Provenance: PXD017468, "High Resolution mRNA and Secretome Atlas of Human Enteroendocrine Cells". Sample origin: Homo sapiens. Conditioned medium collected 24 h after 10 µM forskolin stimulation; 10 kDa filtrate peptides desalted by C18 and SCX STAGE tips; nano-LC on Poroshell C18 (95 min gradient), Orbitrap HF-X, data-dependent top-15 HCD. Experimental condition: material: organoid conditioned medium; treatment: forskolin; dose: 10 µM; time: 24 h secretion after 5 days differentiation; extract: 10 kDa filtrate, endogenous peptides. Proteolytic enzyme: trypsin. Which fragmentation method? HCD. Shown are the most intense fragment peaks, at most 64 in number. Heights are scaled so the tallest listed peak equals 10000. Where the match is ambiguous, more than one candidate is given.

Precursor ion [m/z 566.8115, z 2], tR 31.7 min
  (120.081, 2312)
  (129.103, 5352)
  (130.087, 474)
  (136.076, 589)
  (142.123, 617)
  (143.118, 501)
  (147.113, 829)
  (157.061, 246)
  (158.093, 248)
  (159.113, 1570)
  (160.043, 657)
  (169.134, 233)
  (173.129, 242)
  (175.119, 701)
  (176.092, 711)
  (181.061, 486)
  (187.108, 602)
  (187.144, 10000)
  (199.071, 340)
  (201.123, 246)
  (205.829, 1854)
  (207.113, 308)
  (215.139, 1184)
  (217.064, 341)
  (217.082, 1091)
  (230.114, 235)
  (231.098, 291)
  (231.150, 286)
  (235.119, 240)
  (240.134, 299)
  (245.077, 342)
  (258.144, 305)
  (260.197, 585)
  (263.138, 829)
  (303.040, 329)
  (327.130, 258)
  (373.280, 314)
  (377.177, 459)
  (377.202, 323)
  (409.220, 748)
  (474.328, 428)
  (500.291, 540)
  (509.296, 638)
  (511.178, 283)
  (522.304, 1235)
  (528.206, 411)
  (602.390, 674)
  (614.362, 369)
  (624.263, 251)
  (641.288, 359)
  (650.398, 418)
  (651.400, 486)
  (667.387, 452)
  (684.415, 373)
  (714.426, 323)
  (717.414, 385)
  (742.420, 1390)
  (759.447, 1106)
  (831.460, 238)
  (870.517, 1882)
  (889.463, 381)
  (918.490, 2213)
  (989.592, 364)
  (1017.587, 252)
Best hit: TISNDGATILK
How sure: probable
Also possible: none
Modifications: none
Molecular formula: C48H85N13O18
Calculated mass: 1131.6136 Da
Error: -4.5 ppm
Fragment annotation: 147.113 (y1), 260.197 (y2), 373.280 (y3), 474.328 (y4), 602.390 (y6), 717.414 (y7), 831.460 (y8), 918.490 (y9), 215.139 (b2), 129.103 (y1-H2O), 130.087 (y1-NH3), 641.288 (b7-H2O), 187.144 (a2), 230.114 (internal-GAT)